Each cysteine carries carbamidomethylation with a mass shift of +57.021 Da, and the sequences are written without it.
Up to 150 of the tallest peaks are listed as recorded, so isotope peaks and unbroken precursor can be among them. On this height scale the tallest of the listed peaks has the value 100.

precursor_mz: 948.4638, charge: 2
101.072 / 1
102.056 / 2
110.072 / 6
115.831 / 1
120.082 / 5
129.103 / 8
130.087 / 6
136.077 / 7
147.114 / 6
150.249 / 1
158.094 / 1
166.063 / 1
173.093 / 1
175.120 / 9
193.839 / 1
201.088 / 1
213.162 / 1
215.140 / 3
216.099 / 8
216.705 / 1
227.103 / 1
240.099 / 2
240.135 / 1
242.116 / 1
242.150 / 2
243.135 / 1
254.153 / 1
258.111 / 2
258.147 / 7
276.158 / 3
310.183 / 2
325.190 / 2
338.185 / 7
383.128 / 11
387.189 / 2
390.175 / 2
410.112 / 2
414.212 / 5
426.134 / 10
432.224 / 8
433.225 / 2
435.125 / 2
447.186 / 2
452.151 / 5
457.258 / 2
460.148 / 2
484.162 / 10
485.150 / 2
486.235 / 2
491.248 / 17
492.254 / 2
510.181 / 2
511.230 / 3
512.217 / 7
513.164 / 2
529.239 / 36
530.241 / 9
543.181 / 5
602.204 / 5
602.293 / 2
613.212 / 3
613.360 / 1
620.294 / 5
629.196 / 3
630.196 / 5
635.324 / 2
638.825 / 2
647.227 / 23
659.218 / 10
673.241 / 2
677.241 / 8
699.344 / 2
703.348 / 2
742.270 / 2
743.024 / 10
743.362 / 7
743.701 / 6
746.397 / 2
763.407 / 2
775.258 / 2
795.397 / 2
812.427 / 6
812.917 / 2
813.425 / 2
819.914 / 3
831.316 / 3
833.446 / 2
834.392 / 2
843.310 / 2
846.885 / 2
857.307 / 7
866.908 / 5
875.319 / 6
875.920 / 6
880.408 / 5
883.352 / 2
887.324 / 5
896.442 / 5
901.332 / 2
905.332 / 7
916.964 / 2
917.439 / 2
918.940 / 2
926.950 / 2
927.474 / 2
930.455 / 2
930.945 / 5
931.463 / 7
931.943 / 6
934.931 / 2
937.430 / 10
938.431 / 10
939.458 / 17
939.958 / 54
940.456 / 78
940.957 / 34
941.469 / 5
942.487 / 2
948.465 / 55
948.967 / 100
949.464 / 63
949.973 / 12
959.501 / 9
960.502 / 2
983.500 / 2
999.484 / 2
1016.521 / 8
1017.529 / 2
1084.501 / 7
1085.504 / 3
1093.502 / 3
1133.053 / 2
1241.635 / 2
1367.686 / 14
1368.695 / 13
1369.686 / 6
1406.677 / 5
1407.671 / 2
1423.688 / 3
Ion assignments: y1+ +K 147.114, y2+ +E 276.158, y4+ +SQ 491.248, y5+ +E 620.294, y7+ +PY 880.408, y8+ +G 937.430, y9+ +F 1084.501, y12+ +GLL 1367.686, y14++ +RD 819.914, b2+ +QE 258.111, b3+ +R 414.212, b4+ +D 529.239, b6+ +GL 699.344, b7+ +L 812.427, b8+ +F 959.501, b9+ +G 1016.521, b11++ +PY 638.825, b12++ +E 703.348, y1-H2O+ 129.103, y1-NH3+ 130.087, y2-H2O+ 258.147, y3-NH3+ 387.189, y15-NH3++ 875.920, b2-H2O+ 240.099, b4-H2O+ 511.230, b4-NH3+ 512.217, b7-NH3+ 795.397, b9-NH3+ 999.484, b15-NH3++ 866.908, a1+ 101.072, p-H2O++ 939.458, p-NH3++ 939.958, p++ 948.465, internal-SQ 216.099, internal-GPYE 447.186, imm E 102.056, imm F 120.082, imm Y 136.077, y4+ M+1 492.254, b4+ M+1 530.241, b7+ M+1 813.425, y8+ M+1 938.431, p-NH3++ M+1 940.456, p-NH3++ M+2 940.957, p++ M+1 948.967, p++ M+2 949.464, p++ M+3 949.973, b8+ M+1 960.502, b9+ M+1 1017.529, y9+ M+1 1085.504, y12+ M+1 1368.695
Ranked matches:
1) QERDGLLFGPYESQEK | very strong
Modified residues: none | Calculated monoisotopic mass: 1894.9061 Da | Precursor mass error: +3.7 ppm | Share of listed intensity explained: 68% | Cleavages seen: 11 of 15 | Species: Homo sapiens | Measured neutral mass: 1894.913 Da | Residues the ladder does not order: Q1-E2, G5-L6, P10-Y11, S13-Q14

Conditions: Taxon: Homo sapiens. Conditions of this sample: method: Q Exactive, LC-MS/MS. Protein digestion was performed with trypsin. Fragmentation by HCD.